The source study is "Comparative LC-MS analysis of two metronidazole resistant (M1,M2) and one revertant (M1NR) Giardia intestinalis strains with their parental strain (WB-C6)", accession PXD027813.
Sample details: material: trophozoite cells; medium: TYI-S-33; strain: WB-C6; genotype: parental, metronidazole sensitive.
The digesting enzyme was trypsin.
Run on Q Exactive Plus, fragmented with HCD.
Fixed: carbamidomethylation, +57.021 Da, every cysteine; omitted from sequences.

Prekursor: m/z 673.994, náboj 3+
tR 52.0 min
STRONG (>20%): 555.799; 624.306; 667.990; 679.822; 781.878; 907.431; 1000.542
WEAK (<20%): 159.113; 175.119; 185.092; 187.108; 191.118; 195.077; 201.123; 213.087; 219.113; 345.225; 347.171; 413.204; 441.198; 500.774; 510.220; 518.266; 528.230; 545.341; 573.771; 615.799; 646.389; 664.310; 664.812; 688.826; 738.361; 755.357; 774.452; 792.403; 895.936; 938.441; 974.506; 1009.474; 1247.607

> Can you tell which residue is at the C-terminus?
Arginine, i.e. R.

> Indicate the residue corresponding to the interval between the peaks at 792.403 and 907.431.
With a residue mass of 115.027, aspartate (D) matches the gap of 115.028.

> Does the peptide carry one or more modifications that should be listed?
No reportable modification.

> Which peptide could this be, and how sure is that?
{"QTDLSVEPDKDGNTTLMR": "confident, 99%"}

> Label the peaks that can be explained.
int SV-CO (159.113), y1+ (175.119), int SV (187.108), int LS (201.123), b2-NH3+ (213.087), int SVEP (413.204), b4-NH3+ (441.198), y9++ (518.266), b5-NH3+ (528.230), y11-NH3++ (615.799), y11++ (624.306), p-H2O+++ (667.990), y12-H2O++ (679.822), y12++ (688.826), y13++ (738.361), b7-H2O+ (755.357), y14++ (781.878), y7+ (792.403), y16++ (895.936), y8+ (907.431), y11+ (1247.607)

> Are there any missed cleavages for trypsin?
1 left uncut: after K10.

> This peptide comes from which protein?
Kinase, NEK (GL50803_0015035, A0A644F408, Giardia intestinalis), residues 309 to 326.

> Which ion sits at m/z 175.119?
The peak at m/z 175.119 is the ion y1+, which here means the last residue (R), charge 1+.

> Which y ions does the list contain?
y1, y7, y8, y9, y11, y12, y13, y14 and y16.